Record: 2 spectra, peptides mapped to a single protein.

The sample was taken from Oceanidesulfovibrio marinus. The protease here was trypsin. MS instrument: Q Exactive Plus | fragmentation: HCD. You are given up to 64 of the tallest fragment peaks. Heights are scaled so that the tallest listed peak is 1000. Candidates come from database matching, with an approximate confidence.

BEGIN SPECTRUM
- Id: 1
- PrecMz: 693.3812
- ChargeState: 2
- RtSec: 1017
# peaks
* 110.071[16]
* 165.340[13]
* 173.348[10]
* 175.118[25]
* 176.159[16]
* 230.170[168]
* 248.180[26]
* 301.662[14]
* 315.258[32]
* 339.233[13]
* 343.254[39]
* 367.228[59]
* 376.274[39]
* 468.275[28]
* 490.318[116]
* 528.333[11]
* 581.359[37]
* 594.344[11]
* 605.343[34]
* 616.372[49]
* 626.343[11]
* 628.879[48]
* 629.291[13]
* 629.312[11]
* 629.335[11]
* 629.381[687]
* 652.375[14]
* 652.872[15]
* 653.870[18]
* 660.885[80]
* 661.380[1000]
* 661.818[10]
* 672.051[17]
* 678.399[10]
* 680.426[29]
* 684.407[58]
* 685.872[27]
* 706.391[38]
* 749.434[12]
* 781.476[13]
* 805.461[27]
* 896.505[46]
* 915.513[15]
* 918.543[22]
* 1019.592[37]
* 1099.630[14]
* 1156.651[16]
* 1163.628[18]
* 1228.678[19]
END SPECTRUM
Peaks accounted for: 376.27 y1 +K(tmt), 678.40 y4 +SNT, 749.43 y5 +A, 343.25 b1 +(tmt)-L, 661.38 y4-NH3, 315.26 a1, 230.17 cleaved tag
Assignment: (tmt)-LM(ox)M(ox)ASNTK(tmt) (95%)

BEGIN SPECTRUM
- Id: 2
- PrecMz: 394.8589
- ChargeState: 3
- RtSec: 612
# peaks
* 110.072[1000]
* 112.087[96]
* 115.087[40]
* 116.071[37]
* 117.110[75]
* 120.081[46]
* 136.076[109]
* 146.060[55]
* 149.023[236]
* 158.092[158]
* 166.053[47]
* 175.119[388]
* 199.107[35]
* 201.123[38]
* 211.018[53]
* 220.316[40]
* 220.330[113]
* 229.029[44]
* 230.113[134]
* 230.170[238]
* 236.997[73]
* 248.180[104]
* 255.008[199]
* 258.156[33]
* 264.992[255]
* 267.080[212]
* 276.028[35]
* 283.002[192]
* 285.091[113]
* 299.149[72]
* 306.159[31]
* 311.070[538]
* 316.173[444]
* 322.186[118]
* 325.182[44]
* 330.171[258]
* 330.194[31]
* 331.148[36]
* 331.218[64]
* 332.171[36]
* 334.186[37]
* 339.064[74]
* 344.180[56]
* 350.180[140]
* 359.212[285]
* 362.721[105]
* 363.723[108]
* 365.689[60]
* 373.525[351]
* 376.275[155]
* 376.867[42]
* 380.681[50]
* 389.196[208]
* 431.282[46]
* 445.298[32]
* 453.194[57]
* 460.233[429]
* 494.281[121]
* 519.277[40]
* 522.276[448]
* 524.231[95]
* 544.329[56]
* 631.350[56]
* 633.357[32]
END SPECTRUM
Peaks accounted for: 175.12 y1 +R, 306.16 y2 +M, 453.19 y3 +M(ox), 524.23 y4 +A, 331.15 y5++ +H, 359.21 b1 +(tmt)-E, 522.28 b2 +Y, 330.17 b3++ +H, 365.69 b4++ +A, 158.09 y1-NH3, 389.20 y3-CH4SO, 460.23 y4-CH4SO, 299.15 y5-CH4SO++, 331.22 a1, 494.28 a2, 373.53 parent-CH4SO+++, 110.07 imm(H), 112.09 imm(R-NH3), 136.08 imm(Y), 230.17 cleaved tag
Assignment: (tmt)-EYHAM(ox)MR (95%); else (tmt)-EYHAMM(ox)R (5%)

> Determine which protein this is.
C4-type zinc ribbon domain-containing protein (DQK91_07110, A0A6P1ZM74).

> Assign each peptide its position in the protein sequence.
LMMASNTK (84-91), EYHAMMR (92-98).

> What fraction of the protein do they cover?
Sequence coverage: 15/265 residues, 6%.